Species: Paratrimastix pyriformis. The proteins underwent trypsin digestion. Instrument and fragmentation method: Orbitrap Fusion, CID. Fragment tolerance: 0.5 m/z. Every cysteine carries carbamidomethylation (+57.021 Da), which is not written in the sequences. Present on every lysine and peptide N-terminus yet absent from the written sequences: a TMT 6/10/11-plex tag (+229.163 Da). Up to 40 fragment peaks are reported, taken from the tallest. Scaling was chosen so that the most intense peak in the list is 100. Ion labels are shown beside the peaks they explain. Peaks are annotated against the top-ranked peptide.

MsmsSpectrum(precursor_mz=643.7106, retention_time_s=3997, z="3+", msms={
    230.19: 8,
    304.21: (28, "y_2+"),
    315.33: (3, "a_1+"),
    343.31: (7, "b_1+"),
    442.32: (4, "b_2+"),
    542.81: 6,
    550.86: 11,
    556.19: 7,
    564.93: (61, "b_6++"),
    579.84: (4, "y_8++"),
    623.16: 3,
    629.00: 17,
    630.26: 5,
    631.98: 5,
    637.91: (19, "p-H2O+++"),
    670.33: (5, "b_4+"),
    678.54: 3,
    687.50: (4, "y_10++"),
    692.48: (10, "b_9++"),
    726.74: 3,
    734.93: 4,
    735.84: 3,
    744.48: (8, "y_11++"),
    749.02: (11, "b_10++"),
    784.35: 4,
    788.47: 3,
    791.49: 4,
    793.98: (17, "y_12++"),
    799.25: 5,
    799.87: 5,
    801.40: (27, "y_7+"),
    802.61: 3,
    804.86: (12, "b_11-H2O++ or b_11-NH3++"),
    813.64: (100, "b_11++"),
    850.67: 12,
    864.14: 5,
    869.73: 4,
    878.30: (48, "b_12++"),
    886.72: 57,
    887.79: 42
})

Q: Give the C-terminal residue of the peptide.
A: R = arginine.

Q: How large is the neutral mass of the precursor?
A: First m/z − 1.00728, then × 3: 1928.110 Da.

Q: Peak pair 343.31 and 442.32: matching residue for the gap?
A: Taking the difference yields 99.01, in agreement with valine (V), residue mass 99.07.

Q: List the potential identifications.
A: LVNNTKPGTIEER (confidence 99%)